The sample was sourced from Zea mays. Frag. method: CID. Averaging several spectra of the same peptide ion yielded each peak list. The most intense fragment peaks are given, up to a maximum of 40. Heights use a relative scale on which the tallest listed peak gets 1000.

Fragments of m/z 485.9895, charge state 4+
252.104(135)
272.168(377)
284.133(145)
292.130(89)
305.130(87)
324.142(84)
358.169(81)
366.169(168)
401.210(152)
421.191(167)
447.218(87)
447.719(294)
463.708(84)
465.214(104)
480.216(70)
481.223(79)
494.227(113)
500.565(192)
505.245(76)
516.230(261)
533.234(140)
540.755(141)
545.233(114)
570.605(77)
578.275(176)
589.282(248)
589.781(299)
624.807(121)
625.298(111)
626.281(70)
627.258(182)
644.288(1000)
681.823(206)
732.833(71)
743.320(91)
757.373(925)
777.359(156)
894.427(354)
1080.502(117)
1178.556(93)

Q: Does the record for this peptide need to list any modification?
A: Modifications to report: none.

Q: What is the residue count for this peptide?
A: It has 16 residues.

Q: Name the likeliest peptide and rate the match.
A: NVEVHNAPWHIQDEPR
ID confidence: confident

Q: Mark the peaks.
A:
252.104,internal HN
272.168,y2
284.133,internal PW
324.142,internal WH
366.169,internal EVH
401.210,y3
421.191,internal PWH
447.719,y7^2+
480.216,internal EVHN
494.227,internal HIQD
500.565,y12^3+
516.230,y4
540.755,y8^2+
589.282,y9^2+
589.781,y9^2+ 13C
624.807,y10^2+
626.281,y5-18
627.258,y5-17
644.288,y5
681.823,y11^2+
757.373,y6
777.359,internal PWHIQD
894.427,y7
1080.502,y8

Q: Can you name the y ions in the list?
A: y2, y3, y4, y5, y6, y7, y8, y9, y10, y11 and y12.

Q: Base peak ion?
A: The peak at m/z 644.288 is assigned to y5, which represents the last 5 residues (QDEPR), charge 1+.

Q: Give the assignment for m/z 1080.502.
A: The ion observed at m/z 1080.502 is y8. It represents the last 8 residues (WHIQDEPR), charge 1+.